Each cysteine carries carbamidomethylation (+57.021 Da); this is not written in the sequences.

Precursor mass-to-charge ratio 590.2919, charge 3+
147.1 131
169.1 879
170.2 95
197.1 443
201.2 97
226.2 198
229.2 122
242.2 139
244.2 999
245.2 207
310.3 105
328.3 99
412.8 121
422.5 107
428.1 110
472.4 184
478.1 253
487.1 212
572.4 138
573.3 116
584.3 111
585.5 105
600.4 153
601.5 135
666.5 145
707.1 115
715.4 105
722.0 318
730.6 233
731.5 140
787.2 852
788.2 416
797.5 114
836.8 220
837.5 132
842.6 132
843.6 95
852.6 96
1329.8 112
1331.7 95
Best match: PVLQEDDEKDENIPK
Est. probability: 99%
Also possible: -
PTMs: none; Calculated monoisotopic mass: 1767.8527 Da; Matched intensity: 61%; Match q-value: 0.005; Protein match: Protein HIRA (HIRA, P54198); Position in protein: 47-61; Protein's organism: Homo sapiens; Measured neutral mass: 1767.854 Da; Termini: one end was not made by the enzyme; Order not fixed by the main ion series: E5-D7, E11-N12
Annotation: 147.1 y1, 244.2 y2, 600.4 y5, 715.4 y6, 422.5 y7^2, 487.1 y8^2, 1331.7 y11, 666.5 y11^2, 730.6 y12^2, 787.2 y13^2, 836.8 y14^2, 197.1 b2, 310.3 b3, 797.5 b7, 707.1 b12^2, 226.2 y2-H2O, 169.1 a2, 584.3 precursor-H2O^3

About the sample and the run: Organism of origin: Homo sapiens. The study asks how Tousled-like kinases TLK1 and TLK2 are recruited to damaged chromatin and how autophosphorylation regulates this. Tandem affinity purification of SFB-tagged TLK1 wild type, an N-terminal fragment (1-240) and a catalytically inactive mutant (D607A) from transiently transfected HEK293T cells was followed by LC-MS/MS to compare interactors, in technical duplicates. The sample: strain: HEK293T; material: cells; treatment: tandem affinity purification with SFB-TLK1 bait; extract: streptavidin and S-protein affinity purified complexes. Digest: trypsin. Acquired on Orbitrap Fusion Lumos. Low-resolution MS/MS; allow 0.5 m/z on fragment masses.